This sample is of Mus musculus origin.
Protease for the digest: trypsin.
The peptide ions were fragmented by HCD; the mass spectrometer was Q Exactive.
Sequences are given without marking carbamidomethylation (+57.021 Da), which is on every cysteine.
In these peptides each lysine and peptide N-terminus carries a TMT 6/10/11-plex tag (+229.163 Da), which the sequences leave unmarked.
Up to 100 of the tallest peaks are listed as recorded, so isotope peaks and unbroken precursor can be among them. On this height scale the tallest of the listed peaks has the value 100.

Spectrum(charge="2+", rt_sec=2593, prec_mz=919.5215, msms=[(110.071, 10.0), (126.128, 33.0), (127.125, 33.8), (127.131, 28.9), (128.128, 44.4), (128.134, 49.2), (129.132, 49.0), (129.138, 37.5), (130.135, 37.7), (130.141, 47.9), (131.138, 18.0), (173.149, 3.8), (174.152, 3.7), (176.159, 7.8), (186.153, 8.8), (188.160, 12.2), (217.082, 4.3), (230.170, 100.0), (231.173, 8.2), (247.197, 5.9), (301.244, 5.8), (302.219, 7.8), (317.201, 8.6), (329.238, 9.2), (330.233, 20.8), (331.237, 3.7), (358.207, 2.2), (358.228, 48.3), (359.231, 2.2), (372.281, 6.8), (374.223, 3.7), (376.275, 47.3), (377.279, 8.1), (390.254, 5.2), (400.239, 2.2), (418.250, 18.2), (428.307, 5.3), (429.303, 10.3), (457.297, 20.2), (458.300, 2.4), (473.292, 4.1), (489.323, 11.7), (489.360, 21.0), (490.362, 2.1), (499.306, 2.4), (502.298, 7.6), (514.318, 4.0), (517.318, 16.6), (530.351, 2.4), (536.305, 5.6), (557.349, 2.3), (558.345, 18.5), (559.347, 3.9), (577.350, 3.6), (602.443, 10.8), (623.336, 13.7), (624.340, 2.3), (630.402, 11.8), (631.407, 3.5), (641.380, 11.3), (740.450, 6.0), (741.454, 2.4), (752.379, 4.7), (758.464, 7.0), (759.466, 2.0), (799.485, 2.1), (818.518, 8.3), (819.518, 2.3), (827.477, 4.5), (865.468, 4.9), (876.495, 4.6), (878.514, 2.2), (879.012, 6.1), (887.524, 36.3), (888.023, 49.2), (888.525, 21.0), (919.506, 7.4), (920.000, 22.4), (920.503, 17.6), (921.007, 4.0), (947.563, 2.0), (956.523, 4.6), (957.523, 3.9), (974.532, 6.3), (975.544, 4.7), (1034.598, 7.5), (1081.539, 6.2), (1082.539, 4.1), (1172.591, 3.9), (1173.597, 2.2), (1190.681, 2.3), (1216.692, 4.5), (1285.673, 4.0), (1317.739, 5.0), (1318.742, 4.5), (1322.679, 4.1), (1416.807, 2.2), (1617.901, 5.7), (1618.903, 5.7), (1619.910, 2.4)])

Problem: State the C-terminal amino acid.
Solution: Lysine [K].

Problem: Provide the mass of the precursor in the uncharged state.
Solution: First m/z − 1.00728, then × 2: 1837.028 Da.

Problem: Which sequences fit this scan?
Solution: QVTM[Oxidation]VSESEILK
Confidence: 99%
Other contenders: none in contention

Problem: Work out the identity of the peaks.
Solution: 230.170 is whole tag, 128.134 is reporter ion, 888.023 is p-64^2 iso1, 129.132 is reporter ion, 358.228 is b1, 130.141 is reporter ion, 376.275 is y1, 128.128 is reporter ion, 130.135 is reporter ion, 129.138 is reporter ion, 887.524 is p-64^2, 127.125 is reporter ion, 126.128 is reporter ion, 127.131 is reporter ion, 489.360 is y2, 888.525 is p-64^2 iso2, 330.233 is a1, 457.297 is b2, 558.345 is b3, 131.138 is reporter ion, 641.380 is b4-64, 602.443 is y3, 429.303 is a2, 818.518 is y5, 231.173 is whole tag iso1, 377.279 is y1 iso1, 1034.598 is y7, 740.450 is b5-64, 1317.739 is y10-64, 956.523 is b7-64, 1216.692 is y9-64, 827.477 is b6-64, 1318.742 is y10-64 iso1, 957.523 is b7-64 iso1, 559.347 is b3 iso1, 331.237 is a1 iso1, 741.454 is b5-64 iso1, 530.351 is a3, 458.300 is b2 iso1, 819.518 is y5 iso1, 359.231 is b1 iso1, 1416.807 is y11-64, 490.362 is y2 iso1, 947.563 is y6